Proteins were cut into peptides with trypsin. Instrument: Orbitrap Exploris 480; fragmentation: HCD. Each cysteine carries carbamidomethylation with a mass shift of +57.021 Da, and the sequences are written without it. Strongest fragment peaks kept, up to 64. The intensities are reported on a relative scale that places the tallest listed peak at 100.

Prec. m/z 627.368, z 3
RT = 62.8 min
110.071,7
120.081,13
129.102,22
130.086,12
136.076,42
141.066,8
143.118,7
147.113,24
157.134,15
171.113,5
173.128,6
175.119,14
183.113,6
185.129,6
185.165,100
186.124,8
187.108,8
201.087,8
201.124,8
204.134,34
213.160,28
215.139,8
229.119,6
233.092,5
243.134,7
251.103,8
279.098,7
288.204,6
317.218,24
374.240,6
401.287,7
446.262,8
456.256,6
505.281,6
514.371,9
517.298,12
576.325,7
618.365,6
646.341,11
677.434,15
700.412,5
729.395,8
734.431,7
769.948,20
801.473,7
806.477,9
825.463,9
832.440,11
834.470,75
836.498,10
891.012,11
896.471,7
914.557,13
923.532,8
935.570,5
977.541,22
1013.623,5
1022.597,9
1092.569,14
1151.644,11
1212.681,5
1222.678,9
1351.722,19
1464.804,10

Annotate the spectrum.
129.102: y1-H2O
130.086: y1-NH3
143.118: int(AV-CO)
147.113: y1
171.113: int(AV)
173.128: int(IS-CO)
183.113: int(IS-H2O)
185.165: a2
186.124: y2-H2O
187.108: y2-NH3
201.087: int(EA)
201.124: int(IS)
204.134: y2
213.160: b2
215.139: int(IE-CO)
229.119: int(VE)
243.134: int(IE)
317.218: y3
446.262: y4
456.256: int(EAVR)
517.298: y5
646.341: y6
734.431: y14 2+
769.948: y15 2+
825.463: y16-H2O 2+
832.440: y8
834.470: y16 2+
891.012: y17 2+
935.570: b9
1212.681: y12

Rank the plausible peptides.
VIEAVRPLGISVEAELGK - 99%

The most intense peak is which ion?
Peak at m/z 185.165, assigned a2: the first 2 residues (VI), charge 1+, minus CO.

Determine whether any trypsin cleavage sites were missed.
No.

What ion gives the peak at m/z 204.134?
Assignment for m/z 204.134: y2, i.e. the last 2 residues (GK), charge 1+.